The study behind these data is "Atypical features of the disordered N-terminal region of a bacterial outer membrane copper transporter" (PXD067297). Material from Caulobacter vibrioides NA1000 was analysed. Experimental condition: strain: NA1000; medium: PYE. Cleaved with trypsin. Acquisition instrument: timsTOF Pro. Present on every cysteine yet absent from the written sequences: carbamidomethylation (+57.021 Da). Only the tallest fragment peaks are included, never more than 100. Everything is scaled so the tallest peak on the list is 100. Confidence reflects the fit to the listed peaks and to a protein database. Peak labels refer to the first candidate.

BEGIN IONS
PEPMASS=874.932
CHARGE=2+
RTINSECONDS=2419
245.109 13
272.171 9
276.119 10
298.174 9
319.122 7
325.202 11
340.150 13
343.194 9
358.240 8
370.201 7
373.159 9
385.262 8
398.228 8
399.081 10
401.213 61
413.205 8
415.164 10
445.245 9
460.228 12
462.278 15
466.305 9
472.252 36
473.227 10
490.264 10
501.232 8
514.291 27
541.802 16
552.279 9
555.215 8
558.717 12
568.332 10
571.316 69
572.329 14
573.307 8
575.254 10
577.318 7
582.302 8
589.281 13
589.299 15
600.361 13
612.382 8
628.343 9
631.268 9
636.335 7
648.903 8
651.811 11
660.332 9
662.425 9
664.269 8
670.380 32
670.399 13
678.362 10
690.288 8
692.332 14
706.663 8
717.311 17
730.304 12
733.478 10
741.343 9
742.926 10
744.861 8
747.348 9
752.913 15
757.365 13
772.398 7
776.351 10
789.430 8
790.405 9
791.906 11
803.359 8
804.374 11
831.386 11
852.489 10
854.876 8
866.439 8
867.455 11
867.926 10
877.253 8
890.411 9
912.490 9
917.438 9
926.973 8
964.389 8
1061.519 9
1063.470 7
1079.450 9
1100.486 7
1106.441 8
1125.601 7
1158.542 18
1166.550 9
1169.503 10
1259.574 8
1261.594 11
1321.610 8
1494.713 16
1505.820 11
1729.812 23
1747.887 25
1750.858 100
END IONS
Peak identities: [(272.171, "y2"), (401.213, "y3"), (514.291, "y4"), (571.316, "y5"), (670.380, "y6"), (1158.542, "y10"), (1259.574, "y11"), (747.348, "y13^2"), (343.194, "b4"), (490.264, "b5"), (472.252, "b5-H2O"), (573.307, "b6-H2O"), (803.359, "b8-NH3")]
Peptide call: AAISFTDNCVVGIEPR (0.99)
PTMs: only the fixed ones; Molecular formula: C75H121N21O25S; Intensity explained: 24%; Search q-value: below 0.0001; From protein: Fumarate hydratase class II (fumC, Q9A6I5); Location: 379-394; Organism: Caulobacter vibrioides; Precursor neutral mass: 1747.849 Da; Cleavage: one end was not made by the enzyme